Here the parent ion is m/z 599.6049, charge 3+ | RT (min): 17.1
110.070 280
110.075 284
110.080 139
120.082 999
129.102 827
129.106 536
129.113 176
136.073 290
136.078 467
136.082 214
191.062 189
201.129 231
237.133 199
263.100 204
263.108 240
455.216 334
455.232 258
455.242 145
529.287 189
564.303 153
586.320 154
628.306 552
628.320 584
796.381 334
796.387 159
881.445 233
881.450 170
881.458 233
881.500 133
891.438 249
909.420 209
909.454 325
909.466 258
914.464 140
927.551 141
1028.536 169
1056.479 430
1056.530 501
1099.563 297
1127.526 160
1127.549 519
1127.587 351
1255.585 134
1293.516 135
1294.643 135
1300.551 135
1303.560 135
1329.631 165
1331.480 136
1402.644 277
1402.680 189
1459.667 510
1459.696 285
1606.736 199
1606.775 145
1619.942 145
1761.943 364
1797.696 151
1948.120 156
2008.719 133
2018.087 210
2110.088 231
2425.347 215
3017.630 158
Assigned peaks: 796.381 = b7+, 909.454 = b8+, 455.232 = b8++, 1056.530 = b9+, 1127.549 = b10+, 628.306 = b11++, 1402.644 = b12+, 1459.667 = b13+, 1606.736 = b14+, 891.438 = b8-H2O+, 881.458 = a8+, 1099.563 = a10+, 110.070 = imm H, 120.082 = imm F, 129.113 = imm R
Suggested sequence: HSREQASLFAQM(+15.99)GFDG
Probability correct: 99%
Calculated mass: 1795.7948 Da
Mass error: -1.1 ppm
Protein match: Lysosomal alpha-mannosidase (MAN2B1, O00754)
Species: Homo sapiens
Neutral mass: 1795.793 Da

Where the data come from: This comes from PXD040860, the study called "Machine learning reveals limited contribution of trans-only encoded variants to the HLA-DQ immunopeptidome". Taxonomy: Homo sapiens. The sample: run type: fraction series; strain: IHW09052; material: HLA-homozygous B lymphoblastoid cells; medium: RPMI with 15% fetal bovine serum and sodium pyruvate; extract: HLA-DQ-bound peptides (SPVL3 antibody affinity eluate); fraction: RP-HPLC fraction 23. Sample preparation did not include digestion with a protease. Spectra from TripleTOF 5600.